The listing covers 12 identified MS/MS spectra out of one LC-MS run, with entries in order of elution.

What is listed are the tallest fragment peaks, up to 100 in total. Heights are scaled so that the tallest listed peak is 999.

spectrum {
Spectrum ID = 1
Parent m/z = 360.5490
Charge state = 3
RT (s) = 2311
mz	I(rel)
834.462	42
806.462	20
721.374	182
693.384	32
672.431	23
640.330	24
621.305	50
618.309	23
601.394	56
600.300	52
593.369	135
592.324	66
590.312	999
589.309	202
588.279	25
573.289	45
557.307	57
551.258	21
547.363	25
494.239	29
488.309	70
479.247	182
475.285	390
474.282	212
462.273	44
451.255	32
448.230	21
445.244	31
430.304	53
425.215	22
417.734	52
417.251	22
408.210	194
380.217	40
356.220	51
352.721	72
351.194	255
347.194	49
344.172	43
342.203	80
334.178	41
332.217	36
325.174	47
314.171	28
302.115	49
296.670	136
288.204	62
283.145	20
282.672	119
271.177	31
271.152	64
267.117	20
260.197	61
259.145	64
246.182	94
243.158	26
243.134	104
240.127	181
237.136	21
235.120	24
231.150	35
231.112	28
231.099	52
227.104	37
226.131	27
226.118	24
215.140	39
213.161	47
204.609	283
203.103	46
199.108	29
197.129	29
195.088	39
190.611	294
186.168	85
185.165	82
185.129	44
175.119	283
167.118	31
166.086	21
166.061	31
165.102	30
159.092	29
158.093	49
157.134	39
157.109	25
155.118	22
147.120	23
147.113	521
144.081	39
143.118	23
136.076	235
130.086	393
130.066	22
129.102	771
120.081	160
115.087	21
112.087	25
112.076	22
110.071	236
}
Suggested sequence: RGGHAIELVK [0.99]
Backbone bonds with an ion: 8 of 9; Order taken from the database: none
Fragment annotation: 110.071 (immonium H), 112.087 (immonium R-NH3), 129.102 (y1-H2O), 130.086 (y1-NH3), 147.113 (y1), 204.609 (b4++), 240.127 (b5++), 243.158 (a3), 246.182 (y2), 271.152 (b3), 296.670 (b6++), 314.171 (AIE internal), 342.203 (ELV internal), 356.220 (IEL internal), 380.217 (a4), 408.210 (b4), 417.734 (b8++), 451.255 (a5), 462.273 (y9++), 479.247 (b5), 488.309 (y4), 601.394 (y5), 672.431 (y6), 693.384 (a7), 721.374 (b7), 806.462 (a8), 834.462 (b8)

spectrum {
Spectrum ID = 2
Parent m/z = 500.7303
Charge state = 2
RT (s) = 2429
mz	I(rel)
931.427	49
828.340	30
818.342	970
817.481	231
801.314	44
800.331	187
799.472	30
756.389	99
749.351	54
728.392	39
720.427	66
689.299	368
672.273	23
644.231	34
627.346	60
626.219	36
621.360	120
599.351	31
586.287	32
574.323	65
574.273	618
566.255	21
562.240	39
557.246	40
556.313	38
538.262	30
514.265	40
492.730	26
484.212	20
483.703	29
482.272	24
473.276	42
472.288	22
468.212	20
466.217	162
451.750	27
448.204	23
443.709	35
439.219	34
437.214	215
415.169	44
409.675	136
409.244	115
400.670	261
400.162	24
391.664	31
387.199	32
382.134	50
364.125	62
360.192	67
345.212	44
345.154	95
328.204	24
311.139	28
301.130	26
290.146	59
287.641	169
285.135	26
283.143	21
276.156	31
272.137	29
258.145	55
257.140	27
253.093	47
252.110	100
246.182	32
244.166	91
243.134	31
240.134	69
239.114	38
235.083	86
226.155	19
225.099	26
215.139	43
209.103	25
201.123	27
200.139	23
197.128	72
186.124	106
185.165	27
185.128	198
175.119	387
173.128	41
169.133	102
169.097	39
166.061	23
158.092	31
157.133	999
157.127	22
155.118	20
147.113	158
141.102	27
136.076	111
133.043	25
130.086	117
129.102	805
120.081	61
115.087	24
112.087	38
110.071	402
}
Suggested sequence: NHYFYEK [0.90]
Backbone bonds with an ion: 6 of 6; Order taken from the database: none
Fragment annotation: 110.071 (immonium H), 120.081 (immonium F), 129.102 (y1-H2O), 130.086 (y1-NH3), 136.076 (immonium Y), 147.113 (y1), 235.083 (b2-NH3), 252.110 (b2), 258.145 (y2-H2O), 276.156 (y2), 285.135 (y4-NH3++), 415.169 (b3), 439.219 (y3), 443.709 (y6++), 562.240 (b4), 586.287 (y4), 749.351 (y5)

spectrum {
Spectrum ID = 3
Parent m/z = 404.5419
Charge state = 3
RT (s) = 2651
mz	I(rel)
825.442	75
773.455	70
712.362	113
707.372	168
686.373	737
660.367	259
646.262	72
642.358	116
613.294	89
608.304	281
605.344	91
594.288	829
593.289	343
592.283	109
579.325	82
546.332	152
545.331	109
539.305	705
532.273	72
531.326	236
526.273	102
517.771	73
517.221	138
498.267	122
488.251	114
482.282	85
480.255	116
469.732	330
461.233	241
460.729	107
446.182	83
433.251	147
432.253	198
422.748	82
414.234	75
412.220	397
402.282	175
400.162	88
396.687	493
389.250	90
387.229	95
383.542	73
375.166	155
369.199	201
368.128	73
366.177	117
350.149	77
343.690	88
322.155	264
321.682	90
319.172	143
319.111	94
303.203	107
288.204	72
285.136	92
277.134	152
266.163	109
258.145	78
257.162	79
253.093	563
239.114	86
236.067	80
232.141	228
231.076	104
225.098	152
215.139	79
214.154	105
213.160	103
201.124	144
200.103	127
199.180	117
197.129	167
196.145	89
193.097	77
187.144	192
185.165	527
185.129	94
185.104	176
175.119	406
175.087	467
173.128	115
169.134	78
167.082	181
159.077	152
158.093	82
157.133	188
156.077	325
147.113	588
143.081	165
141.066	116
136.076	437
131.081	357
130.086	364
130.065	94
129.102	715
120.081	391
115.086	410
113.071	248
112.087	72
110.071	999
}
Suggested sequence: M[Oxidation]GYALEEVRK [0.90]
Backbone bonds with an ion: 6 of 9; Order taken from the database: M1-Y3, V8-R9
Fragment annotation: 112.087 (immonium R-NH3), 129.102 (y1-H2O), 130.086 (y1-NH3), 136.076 (immonium Y), 141.066 (b2-CH4SO), 147.113 (y1), 257.162 (y4-H2O++), 266.163 (y4++), 321.682 (y5-H2O++), 368.128 (b3), 375.166 (b4-CH4SO), 387.229 (y6++), 402.282 (y3), 414.234 (y7-NH3++), 422.748 (y7++), 488.251 (b5-CH4SO), 531.326 (y4), 642.358 (y5-H2O), 660.367 (y5), 773.455 (y6)
Apparently also in the isolation window: GTIDHFGLHGR, charge 3, m/z 403.88; its peaks: 159.077 (b2), 175.119 (y1), 232.141 (y2), 369.199 (y3), 482.282 (y4), 539.305 (y5), 686.373 (y6)

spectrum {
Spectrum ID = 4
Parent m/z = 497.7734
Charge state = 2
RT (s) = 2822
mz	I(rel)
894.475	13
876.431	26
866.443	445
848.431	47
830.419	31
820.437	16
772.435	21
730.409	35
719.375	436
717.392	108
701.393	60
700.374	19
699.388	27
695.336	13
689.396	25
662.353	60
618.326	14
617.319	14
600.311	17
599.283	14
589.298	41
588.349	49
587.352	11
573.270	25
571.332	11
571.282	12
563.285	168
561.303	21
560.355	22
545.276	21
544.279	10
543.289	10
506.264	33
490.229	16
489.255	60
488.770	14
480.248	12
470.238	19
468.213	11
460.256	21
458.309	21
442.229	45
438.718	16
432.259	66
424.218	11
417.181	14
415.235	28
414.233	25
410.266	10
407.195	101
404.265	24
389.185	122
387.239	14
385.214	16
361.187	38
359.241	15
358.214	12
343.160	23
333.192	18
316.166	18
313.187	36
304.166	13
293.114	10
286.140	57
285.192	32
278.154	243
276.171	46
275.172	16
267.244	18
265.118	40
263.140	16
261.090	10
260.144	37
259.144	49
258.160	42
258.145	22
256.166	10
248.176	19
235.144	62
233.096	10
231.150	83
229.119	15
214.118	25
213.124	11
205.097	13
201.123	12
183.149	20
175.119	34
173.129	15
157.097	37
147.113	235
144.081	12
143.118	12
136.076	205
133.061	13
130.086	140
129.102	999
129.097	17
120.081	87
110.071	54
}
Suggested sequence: KFGVGVEMK [0.99]
Backbone bonds with an ion: 8 of 8; Order taken from the database: none
Fragment annotation: 120.081 (immonium F), 129.102 (y1-H2O), 130.086 (y1-NH3), 147.113 (y1), 157.097 (GV internal), 201.123 (VE-CO internal), 205.097 (FG internal), 214.118 (GVG internal), 229.119 (VE internal), 233.096 (EM-CO internal), 248.176 (a2), 256.166 (VGV internal), 258.160 (b2-H2O), 259.144 (b2-NH3), 260.144 (y2-H2O), 261.090 (EM internal), 276.171 (b2), 278.154 (y2), 286.140 (GVE internal), 304.166 (FGV internal), 313.187 (GVGV internal), 316.166 (b3-NH3), 333.192 (b3), 361.187 (FGVG internal), 389.185 (y3-H2O), 404.265 (a4), 407.195 (y3), 415.235 (b4-NH3), 417.181 (GVEM internal), 432.259 (b4), 488.770 (precursor-H2O++), 489.255 (precursor-NH3++), 506.264 (y4), 545.276 (y5-H2O), 560.355 (a6), 563.285 (y5), 588.349 (b6), 662.353 (y6), 689.396 (a7), 699.388 (b7-H2O), 717.392 (b7), 719.375 (y7), 820.437 (a8), 830.419 (b8-H2O), 848.431 (b8), 866.443 (y8)

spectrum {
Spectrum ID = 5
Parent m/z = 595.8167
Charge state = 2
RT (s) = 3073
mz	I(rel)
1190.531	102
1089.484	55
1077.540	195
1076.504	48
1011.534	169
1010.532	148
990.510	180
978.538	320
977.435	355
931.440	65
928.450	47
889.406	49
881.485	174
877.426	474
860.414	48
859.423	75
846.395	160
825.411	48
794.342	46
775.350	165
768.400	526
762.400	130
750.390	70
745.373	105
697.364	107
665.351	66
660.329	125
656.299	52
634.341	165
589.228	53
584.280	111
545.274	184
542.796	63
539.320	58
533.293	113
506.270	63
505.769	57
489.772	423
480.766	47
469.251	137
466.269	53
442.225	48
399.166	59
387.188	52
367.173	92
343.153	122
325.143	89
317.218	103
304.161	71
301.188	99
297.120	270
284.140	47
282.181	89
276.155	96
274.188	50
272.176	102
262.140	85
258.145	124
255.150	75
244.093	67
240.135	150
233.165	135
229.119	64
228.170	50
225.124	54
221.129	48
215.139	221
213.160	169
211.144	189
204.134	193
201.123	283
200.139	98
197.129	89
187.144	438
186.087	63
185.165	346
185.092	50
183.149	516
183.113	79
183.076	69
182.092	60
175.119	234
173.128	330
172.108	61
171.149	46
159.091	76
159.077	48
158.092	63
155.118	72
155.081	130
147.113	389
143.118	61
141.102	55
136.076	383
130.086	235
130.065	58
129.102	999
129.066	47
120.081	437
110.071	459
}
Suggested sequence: LSIDQTSELGK [0.99]
Backbone bonds with an ion: 10 of 10; Order taken from the database: none
Fragment annotation: 129.102 (y1-H2O), 130.086 (y1-NH3), 147.113 (y1), 173.128 (a2), 183.113 (b2-H2O), 201.123 (b2), 204.134 (y2), 258.145 (y5-H2O++), 317.218 (y3), 387.188 (SELG internal), 533.293 (y5), 634.341 (y6), 745.373 (b7), 762.400 (y7), 859.423 (y8-H2O), 877.426 (y8), 990.510 (y9), 1077.540 (y10)

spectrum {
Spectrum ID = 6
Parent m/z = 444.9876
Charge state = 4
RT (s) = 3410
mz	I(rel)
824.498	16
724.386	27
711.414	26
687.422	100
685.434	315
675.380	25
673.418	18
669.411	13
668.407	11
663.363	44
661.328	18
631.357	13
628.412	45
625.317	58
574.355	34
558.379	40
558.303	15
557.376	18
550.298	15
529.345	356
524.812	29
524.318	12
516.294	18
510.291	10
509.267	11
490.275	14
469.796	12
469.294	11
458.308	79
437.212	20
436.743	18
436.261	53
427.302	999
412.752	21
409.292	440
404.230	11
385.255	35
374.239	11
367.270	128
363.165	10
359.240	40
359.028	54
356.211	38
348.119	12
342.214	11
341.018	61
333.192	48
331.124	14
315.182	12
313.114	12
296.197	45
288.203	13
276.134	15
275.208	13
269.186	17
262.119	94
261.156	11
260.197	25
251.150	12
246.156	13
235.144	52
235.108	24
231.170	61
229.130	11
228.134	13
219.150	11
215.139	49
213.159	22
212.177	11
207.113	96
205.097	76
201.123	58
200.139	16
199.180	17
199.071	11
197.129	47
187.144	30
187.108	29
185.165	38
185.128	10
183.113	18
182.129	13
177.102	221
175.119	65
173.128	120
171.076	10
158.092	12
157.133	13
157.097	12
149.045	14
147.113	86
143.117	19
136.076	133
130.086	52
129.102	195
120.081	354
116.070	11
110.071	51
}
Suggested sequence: SFQSDFQILHGEIKK [0.99]
Backbone bonds with an ion: 8 of 14; Order taken from the database: S1-F2, S4-Q7, G11-I13
Fragment annotation: 110.071 (immonium H), 120.081 (immonium F), 129.102 (y1-H2O), 130.086 (y1-NH3), 147.113 (y1), 207.113 (a2), 235.108 (b2), 275.208 (y2), 356.211 (y6++), 363.165 (b3), 412.752 (y7++), 469.294 (y8++), 469.796 (y8++ M+1), 524.318 (y9-H2O++), 524.812 (y9-NH3++), 574.355 (y5), 711.414 (y6), 824.498 (y7)

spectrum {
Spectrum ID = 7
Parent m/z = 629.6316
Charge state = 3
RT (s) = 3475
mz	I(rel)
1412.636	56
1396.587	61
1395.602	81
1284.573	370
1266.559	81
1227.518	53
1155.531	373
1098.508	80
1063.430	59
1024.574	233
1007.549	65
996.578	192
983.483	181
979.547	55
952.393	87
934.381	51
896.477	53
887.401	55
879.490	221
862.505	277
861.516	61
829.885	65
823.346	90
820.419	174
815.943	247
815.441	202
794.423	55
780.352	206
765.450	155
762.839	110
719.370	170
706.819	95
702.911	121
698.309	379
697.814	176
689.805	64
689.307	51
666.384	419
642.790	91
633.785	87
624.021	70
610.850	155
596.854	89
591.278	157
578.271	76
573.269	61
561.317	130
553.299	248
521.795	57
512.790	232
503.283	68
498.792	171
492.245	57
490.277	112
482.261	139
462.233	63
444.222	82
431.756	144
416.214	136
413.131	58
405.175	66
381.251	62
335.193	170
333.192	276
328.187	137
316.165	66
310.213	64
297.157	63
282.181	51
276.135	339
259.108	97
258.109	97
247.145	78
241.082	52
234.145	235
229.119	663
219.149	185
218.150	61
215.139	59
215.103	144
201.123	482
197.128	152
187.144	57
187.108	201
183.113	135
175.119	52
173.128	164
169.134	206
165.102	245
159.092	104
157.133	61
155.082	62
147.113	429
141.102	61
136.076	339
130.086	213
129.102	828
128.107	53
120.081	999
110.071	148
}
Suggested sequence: IDVFQEGDYTKEEWK [0.99]
Backbone bonds with an ion: 14 of 14; Order taken from the database: none
Fragment annotation: 120.081 (immonium F), 129.102 (y1-H2O), 130.086 (y1-NH3), 136.076 (immonium Y), 147.113 (y1), 159.092 (immonium W), 187.108 (DV-CO internal), 201.123 (a2), 215.103 (DV internal), 219.149 (VF-CO internal), 229.119 (b2), 247.145 (VF internal), 258.109 (QE internal), 276.135 (FQ internal), 316.165 (y2-NH3), 328.187 (b3), 333.192 (y2), 405.175 (FQE internal), 444.222 (y3-H2O), 462.233 (y3), 492.245 (y7++), 573.269 (y4-H2O), 578.271 (y9++), 591.278 (y4), 633.785 (y10-H2O++), 642.790 (y10++), 697.814 (y11-H2O++), 698.309 (y11-NH3++), 706.819 (y11++), 719.370 (y5), 780.352 (y12++), 820.419 (y6), 829.885 (y13++), 887.401 (y14++), 983.483 (y7), 1098.508 (y8), 1155.531 (y9), 1266.559 (y10-H2O), 1284.573 (y10), 1395.602 (y11-NH3), 1412.636 (y11)
Apparently also in the isolation window: KKFRPFGYPVIAFTSK, charge 3, m/z 629.36; its peaks: 234.145 (y2), 335.193 (y3), 482.261 (y4), 553.299 (y5), 666.384 (y6), 765.450 (y7), 862.505 (y8), 1024.574 (b8)

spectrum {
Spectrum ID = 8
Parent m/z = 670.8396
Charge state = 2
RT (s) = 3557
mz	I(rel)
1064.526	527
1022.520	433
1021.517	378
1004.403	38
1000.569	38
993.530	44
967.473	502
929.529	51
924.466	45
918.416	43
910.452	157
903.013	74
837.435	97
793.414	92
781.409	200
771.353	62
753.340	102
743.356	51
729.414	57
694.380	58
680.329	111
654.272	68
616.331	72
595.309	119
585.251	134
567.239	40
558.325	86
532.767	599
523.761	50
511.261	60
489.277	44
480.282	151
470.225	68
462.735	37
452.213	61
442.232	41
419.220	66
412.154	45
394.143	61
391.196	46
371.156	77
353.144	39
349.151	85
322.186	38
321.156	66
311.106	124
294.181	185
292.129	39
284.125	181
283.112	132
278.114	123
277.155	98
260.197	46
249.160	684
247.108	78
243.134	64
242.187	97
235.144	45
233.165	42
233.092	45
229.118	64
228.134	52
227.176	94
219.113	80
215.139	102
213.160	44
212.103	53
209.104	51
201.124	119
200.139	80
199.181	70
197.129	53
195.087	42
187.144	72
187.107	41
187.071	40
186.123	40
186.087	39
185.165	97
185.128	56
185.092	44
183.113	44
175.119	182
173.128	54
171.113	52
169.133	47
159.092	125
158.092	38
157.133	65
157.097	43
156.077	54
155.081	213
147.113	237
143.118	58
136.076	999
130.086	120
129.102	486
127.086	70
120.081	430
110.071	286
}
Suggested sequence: YIPGESVDSVFK [0.99]
Backbone bonds with an ion: 9 of 11; Order taken from the database: Y1-I2, S9-V10
Fragment annotation: 120.081 (immonium F), 127.086 (PG-CO internal), 129.102 (y1-H2O), 130.086 (y1-NH3), 136.076 (immonium Y), 147.113 (y1), 155.081 (PG internal), 187.071 (GE internal), 187.107 (SV internal), 249.160 (a2), 277.155 (b2), 284.125 (PGE internal), 294.181 (y2), 371.156 (PGES internal), 470.225 (PGESV internal), 480.282 (y4), 523.761 (y10-H2O++), 532.767 (y10++), 585.251 (PGESVD internal), 595.309 (y5), 694.380 (y6), 781.409 (y7), 910.452 (y8), 967.473 (y9), 1064.526 (y10)
Apparently also in the isolation window: M[Oxidation]YTLGSGFIPSPNHSGGLR, charge 3, m/z 669.66; its peaks: 175.119 (y1), 311.106 (b2), 412.154 (b3), 489.277 (y5), 837.435 (y8), 924.466 (y9), 1021.517 (y10)

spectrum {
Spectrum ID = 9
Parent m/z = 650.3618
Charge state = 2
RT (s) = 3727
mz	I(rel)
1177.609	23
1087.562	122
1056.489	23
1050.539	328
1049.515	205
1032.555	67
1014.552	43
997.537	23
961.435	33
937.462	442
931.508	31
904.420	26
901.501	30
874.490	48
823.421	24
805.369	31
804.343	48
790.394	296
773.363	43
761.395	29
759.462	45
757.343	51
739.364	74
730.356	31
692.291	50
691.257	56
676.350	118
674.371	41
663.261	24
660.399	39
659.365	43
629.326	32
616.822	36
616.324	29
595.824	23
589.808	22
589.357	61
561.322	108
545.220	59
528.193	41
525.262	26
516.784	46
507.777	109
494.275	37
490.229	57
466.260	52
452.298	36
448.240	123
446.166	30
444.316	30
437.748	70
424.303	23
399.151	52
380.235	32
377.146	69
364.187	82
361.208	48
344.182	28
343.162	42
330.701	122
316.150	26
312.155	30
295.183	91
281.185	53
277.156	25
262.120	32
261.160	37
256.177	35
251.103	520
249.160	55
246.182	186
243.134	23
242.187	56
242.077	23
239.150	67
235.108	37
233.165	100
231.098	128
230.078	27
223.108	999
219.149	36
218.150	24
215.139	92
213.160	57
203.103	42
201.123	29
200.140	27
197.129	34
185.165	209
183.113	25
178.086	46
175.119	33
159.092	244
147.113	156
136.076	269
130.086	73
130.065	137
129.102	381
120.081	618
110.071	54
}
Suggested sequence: VIGENIDDLIAK [0.90]
Backbone bonds with an ion: 6 of 11; Order taken from the database: V1-I2, G3-E4, N5-I6
Fragment annotation: 129.102 (y1-H2O), 130.086 (y1-NH3), 147.113 (y1), 185.165 (a2), 200.140 (y2-H2O), 201.123 (y2-NH3), 213.160 (b2), 218.150 (y2), 242.187 (a3), 444.316 (y4), 674.371 (y6), 901.501 (y8), 1087.562 (y10)
Apparently also in the isolation window: DRIEQDFGVTITEEGIK, charge 3, m/z 650.67; its peaks: 676.350 (y6), 757.343 (b6), 904.420 (b7), 961.435 (b8)

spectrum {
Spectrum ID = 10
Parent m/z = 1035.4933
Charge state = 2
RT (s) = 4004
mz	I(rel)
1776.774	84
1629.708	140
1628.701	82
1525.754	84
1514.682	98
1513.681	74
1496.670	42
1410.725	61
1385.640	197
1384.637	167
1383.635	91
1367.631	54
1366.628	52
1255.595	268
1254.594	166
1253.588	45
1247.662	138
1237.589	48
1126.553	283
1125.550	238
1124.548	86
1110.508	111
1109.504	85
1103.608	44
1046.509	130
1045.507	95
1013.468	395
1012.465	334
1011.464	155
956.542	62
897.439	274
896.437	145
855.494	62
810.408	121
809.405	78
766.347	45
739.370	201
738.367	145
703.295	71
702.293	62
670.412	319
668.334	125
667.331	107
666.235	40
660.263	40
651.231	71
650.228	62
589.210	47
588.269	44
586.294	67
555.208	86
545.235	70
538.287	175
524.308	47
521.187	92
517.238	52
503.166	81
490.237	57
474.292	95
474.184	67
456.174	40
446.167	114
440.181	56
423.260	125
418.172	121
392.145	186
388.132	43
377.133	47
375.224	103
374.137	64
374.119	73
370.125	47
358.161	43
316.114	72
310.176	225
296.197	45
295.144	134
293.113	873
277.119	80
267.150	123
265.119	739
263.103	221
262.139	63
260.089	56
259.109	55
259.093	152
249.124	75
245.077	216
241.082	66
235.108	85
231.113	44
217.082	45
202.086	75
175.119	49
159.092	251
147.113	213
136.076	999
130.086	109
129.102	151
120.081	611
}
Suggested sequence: SGDWVDYGSFTGQPVVLDK [0.99]
Backbone bonds with an ion: 13 of 18; Order taken from the database: S1-D3, G8-S9, G12-Q13, P14-V15
Fragment annotation: 120.081 (immonium F), 129.102 (y1-H2O), 130.086 (y1-NH3), 136.076 (immonium Y), 147.113 (y1), 159.092 (immonium W), 260.089 (b3), 262.139 (y2), 296.197 (PVV internal), 375.224 (y3), 418.172 (a4), 446.167 (b4), 474.292 (y4), 517.238 (a5), 524.308 (PVVLD internal), 545.235 (b5), 660.263 (b6), 670.412 (y6), 855.494 (y8), 897.439 (y16-NH3++), 956.542 (y9), 1103.608 (y10), 1247.662 (y12), 1410.725 (y13), 1525.754 (y14)

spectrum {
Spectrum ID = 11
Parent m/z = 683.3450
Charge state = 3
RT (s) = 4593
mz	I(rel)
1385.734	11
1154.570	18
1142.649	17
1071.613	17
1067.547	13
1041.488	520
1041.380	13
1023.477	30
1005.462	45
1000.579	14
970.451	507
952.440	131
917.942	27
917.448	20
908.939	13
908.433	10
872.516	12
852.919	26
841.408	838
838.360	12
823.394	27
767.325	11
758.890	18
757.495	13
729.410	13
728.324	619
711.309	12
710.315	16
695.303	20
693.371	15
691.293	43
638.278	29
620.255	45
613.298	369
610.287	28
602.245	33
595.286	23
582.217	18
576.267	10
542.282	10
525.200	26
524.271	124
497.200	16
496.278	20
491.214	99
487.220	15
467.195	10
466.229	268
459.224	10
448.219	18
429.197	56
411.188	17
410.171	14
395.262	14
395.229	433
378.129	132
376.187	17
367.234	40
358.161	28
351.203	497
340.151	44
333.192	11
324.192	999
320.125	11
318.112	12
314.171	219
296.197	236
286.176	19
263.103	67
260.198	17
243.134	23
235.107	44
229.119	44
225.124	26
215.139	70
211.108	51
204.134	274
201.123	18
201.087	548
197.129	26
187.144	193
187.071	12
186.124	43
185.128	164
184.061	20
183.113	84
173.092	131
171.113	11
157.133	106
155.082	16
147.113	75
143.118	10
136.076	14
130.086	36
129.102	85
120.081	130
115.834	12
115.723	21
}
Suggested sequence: TIEGMMNEAAQDLRDLLK [0.90]
Backbone bonds with an ion: 12 of 17; Order taken from the database: T1-I2, G4-M5, N7-E8, L13-D15
Fragment annotation: 129.102 (y1-H2O), 130.086 (y1-NH3), 147.113 (y1), 187.144 (y3++), 197.129 (b2-H2O), 215.139 (b2), 260.198 (y2), 693.371 (y12++), 757.495 (y6), 758.890 (y13++), 838.360 (b15++), 852.919 (y15++), 872.516 (y7), 908.433 (y16-H2O++), 908.939 (y16-NH3++), 917.448 (y16++), 917.942 (y16++ M+1), 1000.579 (y8), 1071.613 (y9), 1142.649 (y10), 1385.734 (y12)

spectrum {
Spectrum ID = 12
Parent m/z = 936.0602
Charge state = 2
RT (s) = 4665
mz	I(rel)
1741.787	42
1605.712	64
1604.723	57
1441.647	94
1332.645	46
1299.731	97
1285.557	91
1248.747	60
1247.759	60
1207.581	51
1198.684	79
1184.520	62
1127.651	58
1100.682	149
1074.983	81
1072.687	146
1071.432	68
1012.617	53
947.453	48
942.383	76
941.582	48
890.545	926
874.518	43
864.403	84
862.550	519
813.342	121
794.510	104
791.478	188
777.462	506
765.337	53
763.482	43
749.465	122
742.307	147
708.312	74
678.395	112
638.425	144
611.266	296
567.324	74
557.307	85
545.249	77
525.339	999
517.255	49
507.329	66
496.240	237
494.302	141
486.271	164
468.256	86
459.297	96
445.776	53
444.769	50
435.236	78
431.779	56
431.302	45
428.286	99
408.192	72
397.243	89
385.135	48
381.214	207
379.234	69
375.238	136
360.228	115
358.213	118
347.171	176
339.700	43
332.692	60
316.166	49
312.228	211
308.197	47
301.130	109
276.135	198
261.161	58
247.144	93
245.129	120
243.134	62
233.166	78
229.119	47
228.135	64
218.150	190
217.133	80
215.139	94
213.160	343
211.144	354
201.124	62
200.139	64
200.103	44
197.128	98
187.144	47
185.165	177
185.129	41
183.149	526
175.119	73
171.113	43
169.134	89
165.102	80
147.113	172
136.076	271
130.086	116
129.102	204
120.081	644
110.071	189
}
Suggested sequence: VIVFLTADAFGVLPPIAK [0.99]
Backbone bonds with an ion: 14 of 17; Order taken from the database: V1-I2, G11-V12, P15-I16
Fragment annotation: 120.081 (immonium F), 129.102 (y1-H2O), 130.086 (y1-NH3), 147.113 (y1), 185.165 (a2), 200.139 (y2-H2O), 201.124 (y2-NH3), 213.160 (b2), 218.150 (y2), 276.135 (AFG internal), 308.197 (LPP internal), 312.228 (b3), 360.228 (IVF internal), 379.234 (PPIA internal), 428.286 (y4), 431.302 (a4), 459.297 (b4), 525.339 (y5), 638.425 (y6), 794.510 (y8), 941.582 (y9), 1012.617 (y10), 1127.651 (y11), 1198.684 (y12), 1299.731 (y13)

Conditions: The proteins were cleaved with trypsin. Acquisition: HCD on Orbitrap Exploris 480.